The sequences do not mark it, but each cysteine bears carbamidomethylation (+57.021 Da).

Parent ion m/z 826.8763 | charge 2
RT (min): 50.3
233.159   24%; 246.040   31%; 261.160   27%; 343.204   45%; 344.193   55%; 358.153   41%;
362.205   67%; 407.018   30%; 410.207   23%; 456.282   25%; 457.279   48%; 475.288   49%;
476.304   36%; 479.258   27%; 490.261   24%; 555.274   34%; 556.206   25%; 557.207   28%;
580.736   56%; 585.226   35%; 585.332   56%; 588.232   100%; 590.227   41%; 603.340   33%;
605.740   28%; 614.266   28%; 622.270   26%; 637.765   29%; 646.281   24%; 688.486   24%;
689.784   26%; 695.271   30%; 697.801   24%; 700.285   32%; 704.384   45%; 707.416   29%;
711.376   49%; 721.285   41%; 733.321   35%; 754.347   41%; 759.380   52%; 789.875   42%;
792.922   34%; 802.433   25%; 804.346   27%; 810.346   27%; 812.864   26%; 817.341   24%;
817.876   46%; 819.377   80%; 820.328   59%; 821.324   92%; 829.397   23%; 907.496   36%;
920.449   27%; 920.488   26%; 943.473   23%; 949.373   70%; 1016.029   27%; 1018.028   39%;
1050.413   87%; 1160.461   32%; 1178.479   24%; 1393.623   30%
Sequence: FLTLQTETMETMAH
Posterior probability: 99%
Other contenders: none in contention
Precursor error: -12.4 ppm | Bonds covered: 8 of 13 | Termini: one end was not made by the enzyme | Order taken from the database: F1-L2, T8-M9, E10-T11, M12-H14
Ion assignments: 358.153 y3, 588.232 y5, 820.328 y7, 949.373 y8, 1050.413 y9, 1178.479 y10, 646.281 y11²⁺, 261.160 b2, 362.205 b3, 475.288 b4, 603.340 b5, 704.384 b6, 1160.461 y10-H2O, 580.736 y10-H2O²⁺, 637.765 y11-NH3²⁺, 344.193 b3-H2O, 457.279 b4-H2O, 585.332 b5-H2O, 233.159 a2, 817.876 precursor-H2O²⁺, 456.282 internal LTLQ

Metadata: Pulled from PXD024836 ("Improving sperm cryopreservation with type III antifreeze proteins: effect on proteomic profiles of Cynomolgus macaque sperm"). Recorded for this sample: organism: Macaca fascicularis; material: sperm. Cleaved with trypsin. Mass spectrometer: timsTOF Pro.